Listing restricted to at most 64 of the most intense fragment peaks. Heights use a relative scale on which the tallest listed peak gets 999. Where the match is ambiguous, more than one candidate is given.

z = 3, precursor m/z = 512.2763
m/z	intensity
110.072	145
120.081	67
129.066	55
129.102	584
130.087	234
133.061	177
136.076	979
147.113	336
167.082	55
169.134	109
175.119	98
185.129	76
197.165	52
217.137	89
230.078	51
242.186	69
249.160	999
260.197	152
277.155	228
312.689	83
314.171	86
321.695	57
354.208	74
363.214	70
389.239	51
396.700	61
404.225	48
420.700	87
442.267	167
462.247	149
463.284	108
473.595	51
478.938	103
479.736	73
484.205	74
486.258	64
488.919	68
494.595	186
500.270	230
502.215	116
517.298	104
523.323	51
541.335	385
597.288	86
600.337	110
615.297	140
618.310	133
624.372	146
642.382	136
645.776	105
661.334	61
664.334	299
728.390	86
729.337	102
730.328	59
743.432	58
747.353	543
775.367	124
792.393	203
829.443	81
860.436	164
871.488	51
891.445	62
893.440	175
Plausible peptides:
1. KLAEVTTQM[Oxidation]QEIK (prob. 0.99)
PTMs: oxidation on M9
Calculated monoisotopic mass: 1533.8072 Da
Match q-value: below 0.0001
Precursor neutral mass: 1533.807 Da
Peak annotations: y1-H2O (129.102), y1-NH3 (130.087), y1 (147.113), b2 (242.186), y2 (260.197), b6-H2O²⁺ (312.689), int. LAE (314.171), b6²⁺ (321.695), b7-H2O²⁺ (363.214), y3 (389.239), y6²⁺ (396.700), b4 (442.267), y4-NH3 (500.270), y4 (517.298), b5-H2O (523.323), b5 (541.335), y5-CH4SO (600.337), b6-H2O (624.372), b6 (642.382), y5 (664.334), y6-CH4SO (728.390), b7 (743.432), y6-NH3 (775.367), y6 (792.393), y7-CH4SO (829.443), b8 (871.488), y7 (893.440)
Likely also present: YLEDKELN, 2+, precursor 512.25. Ions: y1 (133.061), b2 (277.155), y5 (618.310), y6 (747.353), y7 (860.436), b7 (891.445)

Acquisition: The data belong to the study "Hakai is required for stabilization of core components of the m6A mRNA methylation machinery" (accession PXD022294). Source species: Drosophila melanogaster. Sample details: strain: S2R+; material: cells; genotype: control knockdown (lacZ dsRNA). The protease here was trypsin. The fragmentation method was HCD, and the measurements were made on Q Exactive Plus.